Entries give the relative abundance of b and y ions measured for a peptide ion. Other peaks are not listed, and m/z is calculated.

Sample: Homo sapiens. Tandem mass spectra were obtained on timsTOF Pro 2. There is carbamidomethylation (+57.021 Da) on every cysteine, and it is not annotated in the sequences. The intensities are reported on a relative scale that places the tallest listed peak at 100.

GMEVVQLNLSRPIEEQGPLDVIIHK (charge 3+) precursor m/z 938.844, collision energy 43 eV
318.11 100 b3
397.26 6 y3
417.18 51 b4
467.79 64 y8++
516.25 19 b5
609.41 48 y5
614.33 38 b11++
624.85 43 y11++
644.31 20 b6
689.37 52 y12++
719.40 72 b13++
724.44 38 y6
757.39 62 b7
794.44 51 y14++
837.52 33 y7
871.43 46 b8
872.49 36 y15++
912.47 52 b16++
916.01 39 y16++
934.57 23 y8
940.98 44 b17++
972.55 71 y17++
984.52 37 b9
991.59 56 y9
1029.57 54 y18++
1071.55 21 b10
1086.11 83 y19++
1103.56 84 b20++
1119.65 40 y10
1150.14 72 y20++
1199.68 43 y21++
1209.64 25 b22++
1227.65 12 b11
1249.21 19 y22++
1313.73 46 y23++
1377.74 11 y12
1587.87 53 y14

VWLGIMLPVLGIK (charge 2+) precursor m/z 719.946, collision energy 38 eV
286.15 100 b2
399.24 64 b3
430.30 34 y4
456.26 85 b4
569.34 44 b5
626.42 72 y6
700.39 79 b6
739.51 79 y7
870.55 70 y8
983.63 59 y9
1040.65 71 y10
1153.74 71 y11

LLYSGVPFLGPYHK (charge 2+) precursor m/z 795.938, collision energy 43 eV
227.18 16 b2
390.24 12 b3
447.24 15 y3
477.27 10 b4
534.29 32 b5
544.29 11 y4
601.31 26 y5
633.36 10 b6
714.39 11 y6
730.41 8 b7
861.46 17 y7
877.48 8 b8
958.51 100 y8
1057.58 9 y9
1114.60 16 y10
1201.64 20 y11
1364.70 15 y12

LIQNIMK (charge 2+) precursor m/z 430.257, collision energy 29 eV
227.18 35 b2
278.15 37 y2
355.23 33 b3
391.24 35 y3
469.28 29 b4
505.28 44 y4
582.36 24 b5
633.34 100 y5
746.42 35 y6

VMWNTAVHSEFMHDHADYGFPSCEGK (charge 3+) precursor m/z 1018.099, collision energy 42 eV
493.21 100 y4
531.24 83 b4
632.29 60 b5
677.29 44 y6
684.29 62 y12++
703.32 83 b6
843.36 96 b14++
911.89 82 b15++
939.45 65 b8
947.41 66 b16++
1004.93 64 b17++
1057.42 57 y18++
1086.46 73 b18++
1114.97 55 b19++
1125.95 79 y19++
1155.53 73 b10
1159.47 68 y10
1175.49 66 y20++
1188.50 8 b20++
1211.00 67 y21++
1261.53 79 y22++
1318.55 84 y23++
1482.60 8 y13

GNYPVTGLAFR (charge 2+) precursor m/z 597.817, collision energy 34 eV
393.22 31 y3
432.19 58 b4
506.31 51 y4
531.26 33 b5
563.33 29 y5
664.38 100 y6
763.45 63 y7
860.50 58 y8
1023.56 29 y9

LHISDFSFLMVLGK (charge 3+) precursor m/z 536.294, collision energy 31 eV
204.13 100 y2
274.17 7 y5++
317.22 75 y3
364.23 83 b3
416.29 58 y4
451.27 59 b4
547.33 92 y5
566.29 57 b5
660.41 41 y6
678.87 57 y12++
713.36 41 b6
747.39 55 y13++
800.39 82 b7
807.48 61 y7
894.51 73 y8
947.46 73 b8